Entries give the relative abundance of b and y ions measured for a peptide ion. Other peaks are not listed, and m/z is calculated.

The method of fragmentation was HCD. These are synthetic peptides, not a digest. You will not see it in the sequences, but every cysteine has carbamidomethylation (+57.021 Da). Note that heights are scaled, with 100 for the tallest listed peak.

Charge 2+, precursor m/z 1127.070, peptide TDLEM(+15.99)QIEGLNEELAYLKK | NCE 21
275.208 40 [y2]
388.292 34 [y3]
459.209 18 [b4]
551.355 29 [y4]
606.244 23 [b5]
622.392 29 [y5]
734.303 34 [b6]
735.476 26 [y6]
847.387 71 [b7]
864.519 15 [y7]
897.969 52 [y15^2]
962.490 39 [y16^2]
976.429 66 [b8]
1019.032 100 [y17^2]
1107.604 61 [y9]
1146.535 23 [b10]
1277.710 100 [y11]
1406.753 97 [y12]
1518.663 18 [b13]
1519.837 29 [y13]
1647.895 27 [y14]

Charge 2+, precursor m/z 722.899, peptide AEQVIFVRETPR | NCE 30
175.119 22 [y1]
201.087 13 [b2]
272.172 21 [y2]
329.146 59 [b3]
373.219 41 [y3]
428.214 39 [b4]
452.754 3 [y7^2]
502.262 12 [y4]
509.296 3 [y8^2]
541.298 11 [b5]
558.830 3 [y9^2]
622.859 100 [y10^2]
687.380 2 [y11^2]
757.432 3 [y6]
904.500 9 [y7]
943.536 11 [b8]
1017.584 7 [y8]
1072.579 31 [b9]
1116.652 2 [y9]
1173.626 15 [b10]

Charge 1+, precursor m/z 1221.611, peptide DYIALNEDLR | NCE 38
175.119 41 [y1]
279.098 60 [b2]
288.203 100 [y2]
392.182 45 [b3]
403.230 8 [y3]
463.219 19 [b4]
532.273 2 [y4]
576.303 1 [b5]
646.315 2 [y5]
759.400 2 [y6]
830.437 2 [y7]
1106.584 11 [y9]

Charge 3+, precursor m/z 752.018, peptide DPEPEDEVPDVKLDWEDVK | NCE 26
147.113 3 [y1]
213.087 22 [b2]
246.181 15 [y2]
342.130 43 [b3]
361.208 2 [y3]
516.772 3 [y8^2]
566.306 19 [y9^2]
568.225 1 [b5]
672.346 24 [y11^2]
676.330 5 [y5]
683.252 1 [b6]
721.880 7 [y12^2]
786.401 4 [y13^2]
791.357 4 [y6]
812.294 3 [b7]
843.915 6 [y14^2]
904.441 7 [y7]
908.436 5 [y15^2]
911.363 8 [b8]
956.962 100 [y16^2]
1004.937 5 [b17^2]
1021.484 6 [y17^2]
1032.536 3 [y8]
1123.443 4 [b10]
1131.604 2 [y9]
1222.511 1 [b11]
1343.684 11 [y11]

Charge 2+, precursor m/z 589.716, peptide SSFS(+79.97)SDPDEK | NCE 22
147.113 16 [y1]
175.071 22 [b2]
276.155 23 [y2]
488.235 68 [y4]
502.684 100 [y8^2]
546.200 23 [y9^2]
603.262 13 [y5]
690.294 20 [y6]
691.197 22 [b6]
857.292 36 [y7]
903.277 10 [b8]
1004.361 17 [y8]

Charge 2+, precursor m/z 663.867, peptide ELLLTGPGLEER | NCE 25
175.119 2 [y1]
243.134 38 [b2]
304.162 4 [y2]
350.685 2 [y6^2]
356.218 42 [b3]
379.196 2 [y7^2]
429.719 5 [y8^2]
433.204 5 [y3]
469.302 10 [b4]
486.261 6 [y9^2]
542.803 9 [y10^2]
546.288 1 [y4]
570.350 8 [b5]
603.310 2 [y5]
627.371 4 [b6]
700.362 34 [y6]
757.384 77 [y7]
858.432 100 [y8]
971.516 43 [y9]
1084.600 15 [y10]